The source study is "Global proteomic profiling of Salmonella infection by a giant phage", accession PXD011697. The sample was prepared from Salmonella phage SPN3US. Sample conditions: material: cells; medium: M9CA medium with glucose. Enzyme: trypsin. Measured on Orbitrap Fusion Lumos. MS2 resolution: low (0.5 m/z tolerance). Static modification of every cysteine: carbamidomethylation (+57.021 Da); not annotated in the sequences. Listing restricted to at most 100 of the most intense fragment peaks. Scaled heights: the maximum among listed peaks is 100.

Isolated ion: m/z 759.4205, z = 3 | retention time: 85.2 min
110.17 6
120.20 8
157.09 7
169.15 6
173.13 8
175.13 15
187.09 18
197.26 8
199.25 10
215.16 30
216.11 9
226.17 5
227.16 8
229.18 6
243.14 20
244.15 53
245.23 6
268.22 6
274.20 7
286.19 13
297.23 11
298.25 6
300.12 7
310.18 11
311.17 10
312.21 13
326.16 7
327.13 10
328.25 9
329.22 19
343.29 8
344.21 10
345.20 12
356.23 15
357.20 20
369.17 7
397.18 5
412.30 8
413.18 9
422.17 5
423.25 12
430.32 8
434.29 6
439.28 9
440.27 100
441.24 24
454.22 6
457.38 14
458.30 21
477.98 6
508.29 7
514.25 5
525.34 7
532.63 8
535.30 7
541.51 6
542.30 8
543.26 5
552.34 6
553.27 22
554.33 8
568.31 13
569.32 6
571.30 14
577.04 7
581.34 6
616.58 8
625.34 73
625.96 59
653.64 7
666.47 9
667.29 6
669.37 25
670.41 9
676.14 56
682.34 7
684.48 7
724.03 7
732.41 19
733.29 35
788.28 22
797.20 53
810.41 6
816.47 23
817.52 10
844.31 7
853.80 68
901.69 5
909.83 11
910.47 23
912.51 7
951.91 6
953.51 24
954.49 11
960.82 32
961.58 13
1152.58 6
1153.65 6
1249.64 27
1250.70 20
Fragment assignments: y_4 = 440.27 | y_11++ = 625.34 | y_15++ = 853.80 | y_12++ = 676.14 | y_14++ = 797.20 | b_3 = 244.15 | y_17++ = 960.82 | y_11 = 1249.64 | y_6 = 669.37 | y_8 = 953.51 | y_4 isotope = 441.24 | y_7 = 816.47 | b_6-H2O = 553.27 | b_5 = 458.30 | y_11 isotope = 1250.70 | b_4 = 357.20 | a_4 = 329.22 | y_13++ = 732.41 | y_1 = 175.13 | b_6 = 571.30 | b_6++ = 286.19 | y_5 = 568.31 | y_4-NH3 = 423.25 | y_8 isotope = 954.49 | y_7 isotope = 817.52 | b_7-H2O = 666.47 | y_6 isotope = 670.41 | b_6-H2O isotope = 554.33 | y_3 = 343.29 | b_2 = 173.13 | imm. F = 120.20 | y_10++ = 577.04 | y_1-H2O = 157.09 | b_7 = 684.48 | y_2-NH3 = 229.18 | y_10 = 1152.58 | y_5 isotope = 569.32 | imm. H = 110.17 | b_3-H2O = 226.17 | b_10++ = 514.25
Rank 1: GDALTLLELTPAQHFTKPPAR
Probability correct: 0.99
Next best: n/a
Elemental formula: C103H166N28O30 | Intensity explained: 58% | Backbone bonds with an ion: 17 of 20 | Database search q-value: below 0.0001 | Observed mass: 2275.240 Da | Order not shown by the fragments: G1-D2, A12-Q13, P19-A20